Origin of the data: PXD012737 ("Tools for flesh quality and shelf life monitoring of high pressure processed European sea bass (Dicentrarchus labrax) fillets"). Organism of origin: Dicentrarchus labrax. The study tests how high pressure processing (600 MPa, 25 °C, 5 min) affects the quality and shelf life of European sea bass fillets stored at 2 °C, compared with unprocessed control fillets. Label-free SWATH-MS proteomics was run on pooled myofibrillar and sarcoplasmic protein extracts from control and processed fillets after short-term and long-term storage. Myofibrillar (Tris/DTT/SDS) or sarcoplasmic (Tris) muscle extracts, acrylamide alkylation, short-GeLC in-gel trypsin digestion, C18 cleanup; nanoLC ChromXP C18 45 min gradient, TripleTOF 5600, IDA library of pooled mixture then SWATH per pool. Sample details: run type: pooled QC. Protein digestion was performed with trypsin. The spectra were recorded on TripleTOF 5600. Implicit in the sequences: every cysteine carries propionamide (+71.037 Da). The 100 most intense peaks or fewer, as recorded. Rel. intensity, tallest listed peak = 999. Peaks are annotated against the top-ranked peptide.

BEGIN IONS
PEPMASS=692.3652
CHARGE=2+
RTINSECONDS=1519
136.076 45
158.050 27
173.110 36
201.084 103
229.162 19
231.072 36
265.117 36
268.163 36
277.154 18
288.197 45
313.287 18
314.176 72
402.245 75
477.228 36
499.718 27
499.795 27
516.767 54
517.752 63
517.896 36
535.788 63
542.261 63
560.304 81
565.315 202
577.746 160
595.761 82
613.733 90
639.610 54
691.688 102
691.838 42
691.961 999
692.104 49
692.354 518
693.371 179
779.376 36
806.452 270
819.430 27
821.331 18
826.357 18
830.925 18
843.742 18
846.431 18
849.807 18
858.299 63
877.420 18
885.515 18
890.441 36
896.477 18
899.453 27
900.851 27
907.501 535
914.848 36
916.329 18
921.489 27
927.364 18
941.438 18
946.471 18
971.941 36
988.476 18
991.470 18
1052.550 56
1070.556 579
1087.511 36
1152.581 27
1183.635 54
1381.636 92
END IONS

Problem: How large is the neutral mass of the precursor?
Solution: Neutral mass: 1382.716 Da; formula: (m/z − 1.00728) × 2.

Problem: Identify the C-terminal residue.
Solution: Arginine (R).

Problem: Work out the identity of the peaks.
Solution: 136.076 = immonium Y | 201.084 = b2 | 265.117 = int(YT) | 277.154 = int(IY) | 288.197 = y2 | 314.176 = b3 | 402.245 = y3 | 477.228 = b4 | 535.788 = y8++ | 565.315 = y4 | 806.452 = y6 | 819.430 = b7 | 907.501 = y7 | 1052.550 = y8-H2O | 1070.556 = y8 | 1183.635 = y9

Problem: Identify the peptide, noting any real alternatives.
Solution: EAIYTIQYNIR
Estimated probability: 99%

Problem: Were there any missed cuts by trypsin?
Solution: Zero missed sites.

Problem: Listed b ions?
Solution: b2, b3, b4 and b7.

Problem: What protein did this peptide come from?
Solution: Myosin heavy chain, fast skeletal muscle (LOC127353475, A0A8P4GDD8), residues 804 to 814 (not unique: other genes encoding it, 7).